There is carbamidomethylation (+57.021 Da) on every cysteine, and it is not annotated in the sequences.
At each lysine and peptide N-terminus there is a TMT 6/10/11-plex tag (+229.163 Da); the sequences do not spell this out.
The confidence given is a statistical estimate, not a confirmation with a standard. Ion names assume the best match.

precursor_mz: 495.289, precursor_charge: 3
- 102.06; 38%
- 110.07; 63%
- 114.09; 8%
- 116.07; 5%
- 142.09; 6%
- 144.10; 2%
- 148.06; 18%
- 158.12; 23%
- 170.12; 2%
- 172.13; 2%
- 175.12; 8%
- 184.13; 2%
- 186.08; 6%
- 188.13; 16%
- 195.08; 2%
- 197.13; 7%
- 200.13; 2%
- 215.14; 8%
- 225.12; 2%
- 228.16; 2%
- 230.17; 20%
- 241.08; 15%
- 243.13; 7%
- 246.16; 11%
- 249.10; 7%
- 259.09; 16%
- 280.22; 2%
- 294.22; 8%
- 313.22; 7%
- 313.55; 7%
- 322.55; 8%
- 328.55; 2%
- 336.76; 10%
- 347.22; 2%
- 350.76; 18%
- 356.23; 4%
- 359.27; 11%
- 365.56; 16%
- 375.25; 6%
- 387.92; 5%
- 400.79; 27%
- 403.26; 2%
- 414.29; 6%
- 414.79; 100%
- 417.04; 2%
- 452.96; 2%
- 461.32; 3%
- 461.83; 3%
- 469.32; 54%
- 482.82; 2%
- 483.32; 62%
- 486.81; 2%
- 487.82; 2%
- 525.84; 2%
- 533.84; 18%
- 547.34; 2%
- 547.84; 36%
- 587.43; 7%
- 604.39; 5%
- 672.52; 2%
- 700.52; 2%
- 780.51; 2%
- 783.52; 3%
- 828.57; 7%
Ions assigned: y_1 +E 148.06; b_1 +K 587.43; b_1++ 294.22; b_2 +I 700.52; b_2++ 350.76; b_3 +Q 828.57; b_3++ 414.79; b_4++ +H 483.32; b_5++ +E 547.84; b_6++ +L 604.39; y_2-H2O 259.09; a_2 672.52; int EL-CO 215.14; int EL-H2O 225.12; int EL 243.13; immonium E 102.06; immonium H 110.07; cleaved tag 230.17
Candidate: KIQHELEE
ID confidence: low
Could also be: KLQHELEE (low)
These differ only by I and L, which have the same mass.

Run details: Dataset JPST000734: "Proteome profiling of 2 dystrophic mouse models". Sample from Mus musculus. The sample: strain: C57BL/6 background; material: tibialis anterior muscle; health: mixed: healthy and Duchenne muscular dystrophy models; multiplexed genotypes: wild type, mdx, mdx52 (3 mice each); fraction: IEF fraction 69. The digesting enzyme was trypsin. MS instrument: Q Exactive | fragmentation: HCD.